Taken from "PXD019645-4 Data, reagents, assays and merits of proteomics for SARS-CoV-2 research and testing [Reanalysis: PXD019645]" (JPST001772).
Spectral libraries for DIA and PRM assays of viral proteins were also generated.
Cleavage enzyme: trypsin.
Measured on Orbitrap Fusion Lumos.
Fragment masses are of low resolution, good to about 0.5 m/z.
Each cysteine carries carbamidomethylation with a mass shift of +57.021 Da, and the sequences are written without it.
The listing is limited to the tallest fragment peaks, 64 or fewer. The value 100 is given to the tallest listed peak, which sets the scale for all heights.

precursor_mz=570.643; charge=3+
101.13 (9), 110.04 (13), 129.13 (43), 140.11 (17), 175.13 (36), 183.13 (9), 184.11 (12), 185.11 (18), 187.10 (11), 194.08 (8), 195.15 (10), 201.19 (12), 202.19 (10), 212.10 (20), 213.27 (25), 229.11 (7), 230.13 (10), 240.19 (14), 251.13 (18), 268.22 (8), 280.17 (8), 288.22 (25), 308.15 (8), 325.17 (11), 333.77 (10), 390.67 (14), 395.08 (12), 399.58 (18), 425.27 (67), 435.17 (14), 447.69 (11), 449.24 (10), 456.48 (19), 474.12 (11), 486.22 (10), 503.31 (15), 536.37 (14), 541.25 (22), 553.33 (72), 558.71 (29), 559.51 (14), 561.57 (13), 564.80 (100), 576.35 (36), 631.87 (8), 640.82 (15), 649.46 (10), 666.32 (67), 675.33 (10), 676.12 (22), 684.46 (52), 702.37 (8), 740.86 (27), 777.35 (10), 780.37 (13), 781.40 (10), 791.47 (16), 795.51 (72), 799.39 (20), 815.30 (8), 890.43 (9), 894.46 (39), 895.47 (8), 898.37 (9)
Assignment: QTISEKEVELQHIR (prob. 99%)
PTMs: none; Calculated monoisotopic mass: 1708.9108 Da; Matched intensity: 60%; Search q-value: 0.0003; Order taken from the database: K6-E7
What each peak is:
  564.80 precursor-H2O+++
  795.51 y6
  553.33 y4
  425.27 y3
  666.32 y5
  684.46 y11++
  894.46 y7
  576.35 y9++
  175.13 y1
  740.86 y12++
  288.22 y2
  213.27 y3++
  541.25 b5-H2O
  212.10 b2-H2O
  791.47 y13++
  640.82 y10++
  110.04 imm(H)
  325.17 b3-H2O
  447.69 y7++
  449.24 b8-H2O++
  230.13 b2
  333.77 y5++
  101.13 a1
  280.17 b5++
  895.47 y7 M+1